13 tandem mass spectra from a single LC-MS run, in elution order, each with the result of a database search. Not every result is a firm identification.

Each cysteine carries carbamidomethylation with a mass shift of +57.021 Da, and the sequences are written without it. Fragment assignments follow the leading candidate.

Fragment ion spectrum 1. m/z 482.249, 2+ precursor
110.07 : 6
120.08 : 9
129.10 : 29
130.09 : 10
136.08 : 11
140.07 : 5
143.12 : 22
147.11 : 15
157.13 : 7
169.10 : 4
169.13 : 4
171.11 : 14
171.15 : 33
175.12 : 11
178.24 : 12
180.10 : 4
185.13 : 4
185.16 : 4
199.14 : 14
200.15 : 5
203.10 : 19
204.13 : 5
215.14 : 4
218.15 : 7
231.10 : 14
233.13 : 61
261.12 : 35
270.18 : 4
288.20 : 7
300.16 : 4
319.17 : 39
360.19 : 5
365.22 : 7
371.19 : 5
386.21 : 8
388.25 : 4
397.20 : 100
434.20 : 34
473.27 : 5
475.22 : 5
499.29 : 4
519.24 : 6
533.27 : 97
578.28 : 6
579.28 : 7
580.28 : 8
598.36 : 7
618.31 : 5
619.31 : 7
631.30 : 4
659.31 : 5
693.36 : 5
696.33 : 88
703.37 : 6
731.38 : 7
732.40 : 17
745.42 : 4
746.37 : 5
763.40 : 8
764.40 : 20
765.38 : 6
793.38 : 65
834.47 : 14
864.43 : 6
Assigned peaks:
ion	m/z
y1 +R	175.12
y3 +SG	319.17
y4 +D	434.20
y5 +V	533.27
y6 +Y	696.33
y7 +P	793.38
y7^2	397.20
y8 +A	864.43
b2 +VA	171.11
a2	143.12
internal AP	169.10
internal PY-CO	233.13
internal PY	261.12
internal PYV	360.19
internal PYVD	475.22
imm Y	136.08
Leading candidate: VAPYVDSGR (confidence 0.99)
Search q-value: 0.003
Cleavage: one end was not made by the enzyme
Residues the ladder does not order: S7-G8

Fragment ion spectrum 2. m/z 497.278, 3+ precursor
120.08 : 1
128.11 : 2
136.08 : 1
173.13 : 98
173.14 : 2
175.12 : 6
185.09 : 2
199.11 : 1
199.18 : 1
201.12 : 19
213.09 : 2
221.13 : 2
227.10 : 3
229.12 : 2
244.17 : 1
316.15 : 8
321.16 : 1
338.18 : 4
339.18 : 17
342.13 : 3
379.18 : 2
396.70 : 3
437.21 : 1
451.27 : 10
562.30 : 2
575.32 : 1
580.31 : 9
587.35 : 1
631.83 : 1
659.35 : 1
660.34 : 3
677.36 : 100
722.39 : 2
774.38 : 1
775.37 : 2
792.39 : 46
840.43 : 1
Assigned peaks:
ion	m/z
y2 +PK	244.17
y11^2	631.83
a2	199.18
Leading candidate: LLMMAAHHILNPK isolated at M+1 (confidence 0.35); alternatively another sequence or form (confidence 0.65)

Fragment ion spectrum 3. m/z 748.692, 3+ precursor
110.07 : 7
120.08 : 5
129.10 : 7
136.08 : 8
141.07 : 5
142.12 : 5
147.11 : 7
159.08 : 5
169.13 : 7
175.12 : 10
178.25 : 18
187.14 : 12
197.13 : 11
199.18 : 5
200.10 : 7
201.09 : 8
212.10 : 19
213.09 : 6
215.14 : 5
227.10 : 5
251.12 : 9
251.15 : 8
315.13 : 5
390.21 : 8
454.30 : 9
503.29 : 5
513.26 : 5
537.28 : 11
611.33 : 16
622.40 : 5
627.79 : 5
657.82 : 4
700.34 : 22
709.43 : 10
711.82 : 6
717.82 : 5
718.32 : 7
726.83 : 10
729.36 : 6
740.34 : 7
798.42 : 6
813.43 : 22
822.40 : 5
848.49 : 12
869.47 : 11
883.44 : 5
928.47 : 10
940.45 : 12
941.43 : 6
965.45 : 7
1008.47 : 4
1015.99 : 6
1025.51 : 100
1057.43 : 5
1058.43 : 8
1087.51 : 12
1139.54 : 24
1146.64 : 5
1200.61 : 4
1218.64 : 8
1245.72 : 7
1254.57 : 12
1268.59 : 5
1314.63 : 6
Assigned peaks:
ion	m/z
y1 +K	147.11
y4 +ENL	503.29
y7 +HQD	883.44
y8 +G	940.45
y9 +F	1087.51
y10 +I	1200.61
y11 +N	1314.63
y11^2	657.82
b2 +LT	215.14
y1-H2O	129.10
b2-H2O	197.13
b12-H2O	1139.54
a2	187.14
imm H	110.07
imm F	120.08
Leading candidate: LTTGNN(+0.98)GEAANIFGHQDENLK (confidence 0.65); alternatively LTTGN(+0.98)NGEAANIFGHQDENLK (confidence 0.10); alternatively LTTGNNGEAAN(+0.98)IFGHQDENLK (confidence 0.05); alternatively LTTGNNGEAANIFGHQDENLK isolated at M+1 (confidence 0.05)
The 1 Da shift has two readings: isotope or deamidation.

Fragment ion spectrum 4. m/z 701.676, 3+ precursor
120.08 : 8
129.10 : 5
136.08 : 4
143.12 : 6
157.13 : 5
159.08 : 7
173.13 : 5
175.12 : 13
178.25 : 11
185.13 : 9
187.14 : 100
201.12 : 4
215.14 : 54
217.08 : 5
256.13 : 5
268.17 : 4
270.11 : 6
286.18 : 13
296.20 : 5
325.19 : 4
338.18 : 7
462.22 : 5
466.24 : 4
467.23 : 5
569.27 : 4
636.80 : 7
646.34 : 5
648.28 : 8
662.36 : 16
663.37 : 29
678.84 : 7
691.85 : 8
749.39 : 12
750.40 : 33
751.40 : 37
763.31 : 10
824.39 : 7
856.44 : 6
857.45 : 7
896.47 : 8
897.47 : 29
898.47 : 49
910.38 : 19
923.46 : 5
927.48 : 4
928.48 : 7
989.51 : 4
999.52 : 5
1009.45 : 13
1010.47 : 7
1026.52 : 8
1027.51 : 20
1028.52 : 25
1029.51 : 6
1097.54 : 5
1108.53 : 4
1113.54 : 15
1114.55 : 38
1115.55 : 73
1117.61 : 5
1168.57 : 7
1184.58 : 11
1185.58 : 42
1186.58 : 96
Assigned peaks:
ion	m/z
y4	462.22
y6 +AD	648.28
y7 +D	763.31
y8 +F	910.38
y9 +V	1009.45
y10 +V	1108.53
b3 +GLP	268.17
y1-H2O	129.10
a2	143.12
imm F	120.08
Leading candidate: GLPASPGAASGQVVFDADDAEK isolated at M+1 (confidence 0.90)
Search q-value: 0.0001
Residues the ladder does not order: G1-P3, A4-Q12, A17-D18, D19-K22

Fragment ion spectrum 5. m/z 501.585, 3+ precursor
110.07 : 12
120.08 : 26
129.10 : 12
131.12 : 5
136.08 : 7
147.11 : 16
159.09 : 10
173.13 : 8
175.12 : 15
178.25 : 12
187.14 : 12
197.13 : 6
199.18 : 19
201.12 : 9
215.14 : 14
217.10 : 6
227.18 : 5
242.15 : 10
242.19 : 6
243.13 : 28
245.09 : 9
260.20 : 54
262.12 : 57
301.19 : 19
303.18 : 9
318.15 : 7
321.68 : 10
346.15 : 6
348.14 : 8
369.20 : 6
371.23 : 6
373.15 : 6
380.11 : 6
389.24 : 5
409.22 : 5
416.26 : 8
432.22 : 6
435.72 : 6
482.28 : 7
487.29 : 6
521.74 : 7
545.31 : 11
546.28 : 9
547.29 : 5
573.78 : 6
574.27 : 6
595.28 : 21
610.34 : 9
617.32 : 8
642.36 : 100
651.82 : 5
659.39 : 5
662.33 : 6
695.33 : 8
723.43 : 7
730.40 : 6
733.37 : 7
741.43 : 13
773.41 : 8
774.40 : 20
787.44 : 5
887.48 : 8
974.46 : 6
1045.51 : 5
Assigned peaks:
ion	m/z
y1 +R	175.12
y6	662.33
y7 +A	733.37
y8^2 +H	435.72
y10^2 +GD	521.74
y11^2 +F	595.28
y12^2 +I	651.82
y13^2 +S	695.33
b2 +LS	201.12
a2	173.13
imm H	110.07
imm F	120.08
Leading candidate: LSIFGDHADVMAAR (confidence 0.99)
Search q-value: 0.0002
Cleavage: one end was not made by the enzyme
Residues the ladder does not order: G5-D6, D9-A13

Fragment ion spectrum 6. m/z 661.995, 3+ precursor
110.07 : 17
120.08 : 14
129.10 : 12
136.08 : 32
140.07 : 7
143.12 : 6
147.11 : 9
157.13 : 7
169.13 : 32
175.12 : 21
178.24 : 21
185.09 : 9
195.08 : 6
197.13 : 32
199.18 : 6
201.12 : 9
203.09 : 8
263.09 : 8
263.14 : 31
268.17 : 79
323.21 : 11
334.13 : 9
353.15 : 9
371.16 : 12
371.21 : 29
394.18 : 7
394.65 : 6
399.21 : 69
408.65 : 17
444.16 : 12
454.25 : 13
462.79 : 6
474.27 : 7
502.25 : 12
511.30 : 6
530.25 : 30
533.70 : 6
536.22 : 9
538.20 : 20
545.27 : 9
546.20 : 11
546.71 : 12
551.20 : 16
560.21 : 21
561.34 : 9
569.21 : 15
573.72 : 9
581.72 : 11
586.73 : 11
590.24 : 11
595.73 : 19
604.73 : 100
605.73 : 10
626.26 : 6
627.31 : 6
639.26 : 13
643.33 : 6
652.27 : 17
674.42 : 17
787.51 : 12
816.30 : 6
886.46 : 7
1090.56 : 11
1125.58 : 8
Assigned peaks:
ion	m/z
y1 +K	147.11
y4 +HQV	511.30
y7 +NNF	886.46
y9 +GF	1090.56
y10^2 +Y	627.31
b5	502.25
y1-H2O	129.10
b4-H2O	371.16
imm H	110.07
imm F	120.08
imm Y	136.08
Leading candidate: ETSAILDYGFNNFHQVK isolated at M+1 (confidence 0.40); alternatively ETSALLDYGFNNFHQVK isolated at M+1 (confidence 0.40); alternatively another sequence or form (confidence 0.20)
The sequence fits with Ile and with Leu.

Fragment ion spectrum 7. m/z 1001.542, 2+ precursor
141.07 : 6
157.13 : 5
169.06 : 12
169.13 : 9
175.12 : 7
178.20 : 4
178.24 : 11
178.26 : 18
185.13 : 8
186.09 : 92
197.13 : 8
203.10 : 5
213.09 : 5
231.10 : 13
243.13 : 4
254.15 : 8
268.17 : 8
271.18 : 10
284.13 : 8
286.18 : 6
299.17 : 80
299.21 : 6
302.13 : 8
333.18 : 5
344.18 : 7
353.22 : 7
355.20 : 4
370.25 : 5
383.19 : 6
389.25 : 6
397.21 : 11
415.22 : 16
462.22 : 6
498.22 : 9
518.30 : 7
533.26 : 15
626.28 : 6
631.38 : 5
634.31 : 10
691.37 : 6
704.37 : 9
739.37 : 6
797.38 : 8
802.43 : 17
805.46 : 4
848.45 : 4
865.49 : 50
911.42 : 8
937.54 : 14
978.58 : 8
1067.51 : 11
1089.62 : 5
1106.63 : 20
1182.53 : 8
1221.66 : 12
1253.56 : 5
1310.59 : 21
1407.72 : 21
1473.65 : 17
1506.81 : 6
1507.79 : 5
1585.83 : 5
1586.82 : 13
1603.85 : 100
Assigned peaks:
ion	m/z
y1 +R	175.12
y3 +LT	389.25
y4 +E	518.30
y5 +I	631.38
y7 +PH	865.49
y8 +L	978.58
y9 +Q	1106.63
y10 +D	1221.66
y12 +GE	1407.72
y12^2	704.37
y14 +PV	1603.85
y14^2	802.43
b2 +AN	186.09
b3 +L	299.17
y9-NH3	1089.62
y14-H2O	1585.83
y14-NH3	1586.82
b2-NH3	169.06
a3	271.18
internal VP-CO	169.13
internal VP	197.13
internal IE	243.13
internal PVG	254.15
internal ELT	344.18
internal VPVG	353.22
internal PVGE	383.19
internal PVGED	498.22
Leading candidate: ANLVPVGEDQLPHIELTR isolated at M+1 (confidence 0.99)
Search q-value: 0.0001
Residues the ladder does not order: A1-N2, P5-V6, G7-E8, P12-H13, L16-T17

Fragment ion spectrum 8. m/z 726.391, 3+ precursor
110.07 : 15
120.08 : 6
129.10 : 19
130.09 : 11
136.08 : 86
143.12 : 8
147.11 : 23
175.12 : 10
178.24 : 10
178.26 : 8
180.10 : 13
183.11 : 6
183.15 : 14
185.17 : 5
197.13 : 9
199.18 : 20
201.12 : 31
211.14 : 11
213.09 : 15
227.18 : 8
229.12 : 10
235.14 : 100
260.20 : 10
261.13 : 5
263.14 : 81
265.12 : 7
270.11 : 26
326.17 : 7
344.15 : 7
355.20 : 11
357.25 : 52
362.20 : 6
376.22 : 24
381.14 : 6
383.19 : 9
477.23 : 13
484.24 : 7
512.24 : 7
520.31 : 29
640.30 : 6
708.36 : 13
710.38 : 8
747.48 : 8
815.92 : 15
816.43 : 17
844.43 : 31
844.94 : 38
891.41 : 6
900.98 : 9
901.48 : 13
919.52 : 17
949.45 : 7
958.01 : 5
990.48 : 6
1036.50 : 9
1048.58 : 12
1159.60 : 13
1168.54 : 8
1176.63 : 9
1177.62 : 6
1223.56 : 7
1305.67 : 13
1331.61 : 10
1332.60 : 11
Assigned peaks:
ion	m/z
y1 +K	147.11
y2 +L	260.20
y3 +P	357.25
y4 +Y	520.31
y6 +KV	747.48
y8 +GD	919.52
y9 +E	1048.58
y10 +Q	1176.63
y11 +E	1305.67
y14^2 +PDL	815.92
y15^2 +G	844.43
y16^2 +I	900.98
b2 +YV	263.14
b3 +I	376.22
y1-H2O	129.10
y1-NH3	130.09
y10-NH3	1159.60
a2	235.14
internal PL-CO	183.15
internal II-CO	199.18
internal DL-CO	201.12
internal PL	211.14
internal PD	213.09
internal II	227.18
internal DL	229.12
internal YP	261.13
internal GPD	270.11
internal PDL	326.17
internal IGPD	383.19
imm Y	136.08
y14^2 iso1	816.43
y15^2 iso1	844.94
y16^2 iso1	901.48
Leading candidate: YVIIGPDLEQEGDKVYPLK isolated at M+1 (confidence 0.99)
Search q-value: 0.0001
Residues the ladder does not order: Y1-V2, P6-L8, G12-D13, K14-V15

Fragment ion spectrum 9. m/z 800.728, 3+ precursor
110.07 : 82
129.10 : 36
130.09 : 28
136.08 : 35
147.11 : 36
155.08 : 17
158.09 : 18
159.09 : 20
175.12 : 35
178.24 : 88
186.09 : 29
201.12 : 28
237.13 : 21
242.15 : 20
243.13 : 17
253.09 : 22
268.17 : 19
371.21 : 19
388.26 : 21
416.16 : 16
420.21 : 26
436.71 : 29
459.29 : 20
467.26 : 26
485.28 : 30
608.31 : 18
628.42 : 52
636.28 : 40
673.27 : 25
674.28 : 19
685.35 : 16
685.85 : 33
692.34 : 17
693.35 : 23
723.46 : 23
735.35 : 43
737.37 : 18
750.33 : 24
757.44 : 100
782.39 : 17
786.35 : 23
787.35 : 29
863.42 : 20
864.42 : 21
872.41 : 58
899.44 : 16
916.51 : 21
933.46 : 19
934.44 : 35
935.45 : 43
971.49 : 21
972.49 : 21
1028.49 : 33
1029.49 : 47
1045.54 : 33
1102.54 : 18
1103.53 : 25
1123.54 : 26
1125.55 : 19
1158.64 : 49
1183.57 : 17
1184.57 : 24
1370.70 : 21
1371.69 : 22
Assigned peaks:
ion	m/z
y1 +K	147.11
y4 +TGD	420.21
y6 +SE	636.28
y7 +V	735.35
y8 +H	872.41
y8^2	436.71
y9 +V	971.49
y10 +M	1102.54
y11^2 +I	608.31
y13^2 +PG	685.35
b5	673.27
b6 +I	786.35
b7 +L	899.44
b8 +E	1028.49
b9 +P	1125.55
y1-H2O	129.10
y1-NH3	130.09
internal PGI	268.17
internal YHD	416.16
imm H	110.07
imm Y	136.08
imm W	159.09
y13^2 iso1	685.85
b6 iso1	787.35
y9 iso1	972.49
b8 iso1	1029.49
y10 iso1	1103.53
Leading candidate: WAYHDILEPGIMVHVSETGDK isolated at M+3 (confidence 0.99)
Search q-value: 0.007
Residues the ladder does not order: W1-D5, S16-E17, T18-D20

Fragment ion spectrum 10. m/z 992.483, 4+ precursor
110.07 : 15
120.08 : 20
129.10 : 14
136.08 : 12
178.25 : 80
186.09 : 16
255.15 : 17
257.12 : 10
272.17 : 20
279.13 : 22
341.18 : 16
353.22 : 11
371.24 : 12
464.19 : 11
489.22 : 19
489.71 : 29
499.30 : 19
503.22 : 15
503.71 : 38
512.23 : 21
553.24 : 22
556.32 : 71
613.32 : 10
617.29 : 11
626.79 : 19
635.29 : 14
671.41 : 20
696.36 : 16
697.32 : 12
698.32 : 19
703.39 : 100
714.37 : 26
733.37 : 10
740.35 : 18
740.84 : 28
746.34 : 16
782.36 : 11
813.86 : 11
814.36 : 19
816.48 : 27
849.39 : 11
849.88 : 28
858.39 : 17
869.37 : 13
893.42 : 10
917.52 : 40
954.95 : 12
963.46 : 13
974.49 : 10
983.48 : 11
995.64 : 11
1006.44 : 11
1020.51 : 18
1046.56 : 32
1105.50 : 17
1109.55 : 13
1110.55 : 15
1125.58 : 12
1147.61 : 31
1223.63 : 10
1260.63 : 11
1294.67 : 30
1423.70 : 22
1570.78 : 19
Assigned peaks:
ion	m/z
y2 +PR	272.17
y3 +V	371.24
y5 +GA	499.30
y6 +G	556.32
y7 +F	703.39
y8 +I	816.48
y9 +T	917.52
y10 +E	1046.56
y11 +T	1147.61
y12 +F	1294.67
y13 +E	1423.70
y14 +F	1570.78
y18^2	1020.51
y20^2 +PL	1125.58
b10^2	512.23
b12^2 +VF	635.29
b16^2	858.39
b18^2 +PL	963.46
y2-NH3	255.15
b5-NH3	464.19
b9-NH3	869.37
b10-H2O^2	503.22
b10-NH3^2	503.71
b11-NH3	1105.50
b11-NH3^2	553.24
b12-NH3^2	626.79
b14-H2O^2	740.35
b14-NH3^2	740.84
b15-H2O^2	813.86
b15-NH3^2	814.36
b16-H2O^2	849.39
b16-NH3^2	849.88
b18-NH3^2	954.95
internal GQ	186.09
internal PDK	341.18
internal PDKEF	617.29
internal PDKEFE	746.34
imm H	110.07
imm F	120.08
imm Y	136.08
Leading candidate: QTGGHGQYGHVFIDM(+15.99)APLPDKEFEFTETIFGGAVPR isolated at M+2 (confidence 0.90)
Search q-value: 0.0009
Residues the ladder does not order: Q1-H10, V11-F12, I13-A16, P17-L18, P19-E22, G32-A33, P35-R36

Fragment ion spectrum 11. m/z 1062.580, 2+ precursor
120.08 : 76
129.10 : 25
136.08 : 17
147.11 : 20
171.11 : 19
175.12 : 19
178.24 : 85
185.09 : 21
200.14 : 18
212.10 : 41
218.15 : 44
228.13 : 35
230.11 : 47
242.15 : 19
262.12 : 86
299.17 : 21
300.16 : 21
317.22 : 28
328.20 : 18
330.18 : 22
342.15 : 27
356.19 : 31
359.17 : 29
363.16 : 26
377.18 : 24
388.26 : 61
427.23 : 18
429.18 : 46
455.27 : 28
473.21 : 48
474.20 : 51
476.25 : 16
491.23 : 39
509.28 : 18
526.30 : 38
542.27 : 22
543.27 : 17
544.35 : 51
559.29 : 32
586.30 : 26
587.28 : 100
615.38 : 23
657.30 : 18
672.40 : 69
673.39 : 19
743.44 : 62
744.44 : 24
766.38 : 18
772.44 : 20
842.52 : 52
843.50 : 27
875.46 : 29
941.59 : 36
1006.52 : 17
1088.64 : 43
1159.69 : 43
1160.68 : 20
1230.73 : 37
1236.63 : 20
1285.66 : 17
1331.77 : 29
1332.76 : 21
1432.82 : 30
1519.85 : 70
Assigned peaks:
ion	m/z
y1 +K	147.11
y2 +A	218.15
y3 +V	317.22
y4 +A	388.26
y6 +GV	544.35
y7 +A	615.38
y8 +G	672.40
y9 +A	743.44
y10 +V	842.52
y11 +V	941.59
y12 +F	1088.64
y13 +A	1159.69
y14 +A	1230.73
y15 +T	1331.77
y16 +T	1432.82
y17 +S	1519.85
b2 +QT	230.11
b3 +F	377.18
b4 +N	491.23
y1-H2O	129.10
y2-H2O	200.14
b2-H2O	212.10
b3-H2O	359.17
b4-H2O	473.21
b4-NH3	474.20
b5-H2O	586.30
b5-NH3	587.28
internal VA	171.11
internal NI	228.13
internal AVA	242.15
internal FN	262.12
internal VAGA	299.17
internal TFNI	476.25
imm F	120.08
Leading candidate: QTFNISTTAAFVVAGAGVAVAK isolated at M+1 (confidence 0.99)
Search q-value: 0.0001
Residues the ladder does not order: Q1-T2, G17-V18

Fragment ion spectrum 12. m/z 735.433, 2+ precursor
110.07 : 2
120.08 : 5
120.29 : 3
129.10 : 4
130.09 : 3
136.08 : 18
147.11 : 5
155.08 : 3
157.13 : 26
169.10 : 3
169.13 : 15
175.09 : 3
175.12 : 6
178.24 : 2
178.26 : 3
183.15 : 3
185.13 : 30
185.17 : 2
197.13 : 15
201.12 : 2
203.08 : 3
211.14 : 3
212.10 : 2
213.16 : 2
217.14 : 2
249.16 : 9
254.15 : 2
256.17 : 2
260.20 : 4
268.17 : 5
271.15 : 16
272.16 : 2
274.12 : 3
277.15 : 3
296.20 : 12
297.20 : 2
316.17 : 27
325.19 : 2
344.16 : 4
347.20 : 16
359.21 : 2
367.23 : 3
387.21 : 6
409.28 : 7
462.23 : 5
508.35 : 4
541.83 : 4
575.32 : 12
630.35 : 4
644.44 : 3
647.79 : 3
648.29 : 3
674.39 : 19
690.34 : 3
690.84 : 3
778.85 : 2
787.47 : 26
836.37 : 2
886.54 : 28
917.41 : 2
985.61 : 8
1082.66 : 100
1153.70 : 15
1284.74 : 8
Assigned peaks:
ion	m/z
y1 +R	175.12
y3 +AT	347.20
y4 +D	462.23
y5 +I	575.32
y6 +V	674.39
y7 +L	787.47
y8 +V	886.54
y9 +V	985.61
y10 +P	1082.66
y10^2	541.83
y11 +A	1153.70
y12 +M	1284.74
b2 +AL	185.13
b3 +M	316.17
b4 +A	387.21
a2	157.13
a4	359.21
internal AP	169.10
internal PV-CO	169.13
internal MA-CO	175.09
internal VL-CO	185.17
internal PV	197.13
internal MA	203.08
internal VL	213.16
internal APV	268.17
internal PVV	296.20
internal APVV	367.23
internal PVVL	409.28
internal PVVLV	508.35
Leading candidate: ALMAPVVLVIDATR isolated at M+1 (confidence 0.99)
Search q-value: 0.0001
Residues the ladder does not order: A1-L2, A12-T13

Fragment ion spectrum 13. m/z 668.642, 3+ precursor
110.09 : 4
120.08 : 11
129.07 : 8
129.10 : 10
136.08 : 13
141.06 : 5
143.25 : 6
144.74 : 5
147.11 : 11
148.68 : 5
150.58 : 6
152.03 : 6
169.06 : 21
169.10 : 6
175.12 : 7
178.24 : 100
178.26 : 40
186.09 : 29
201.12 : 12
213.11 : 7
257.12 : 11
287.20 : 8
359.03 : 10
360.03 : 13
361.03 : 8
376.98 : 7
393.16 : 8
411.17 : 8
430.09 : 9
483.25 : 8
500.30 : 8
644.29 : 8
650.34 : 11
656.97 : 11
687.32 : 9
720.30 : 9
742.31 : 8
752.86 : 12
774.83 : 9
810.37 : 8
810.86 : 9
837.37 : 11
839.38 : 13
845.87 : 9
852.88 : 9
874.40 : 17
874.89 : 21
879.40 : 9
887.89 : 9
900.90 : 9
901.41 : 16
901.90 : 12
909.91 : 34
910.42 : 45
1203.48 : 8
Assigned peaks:
ion	m/z
y1 +K	147.11
y5	650.34
y13^2	752.86
y14^2 +D	810.37
y16^2 +AG	874.40
y17^2 +A	909.91
b2 +GQ	186.09
b3 +A	257.12
y1-H2O	129.10
y12-H2O^2	687.32
y17-H2O^2	900.90
y17-NH3^2	901.41
b2-NH3	169.06
imm F	120.08
Leading candidate: GQAAGDLMITESAAEVFQK plus a potassium ion in place of a proton (+37.956 Da), site not determined (confidence 0.40); alternatively another sequence or form (confidence 0.60)

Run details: Organism of origin: Moorella thermoacetica ATCC 39073. Conditions of this sample: strain: ATCC 39073. The digest was prepared with trypsin. Instrument: Orbitrap Fusion Lumos, HCD.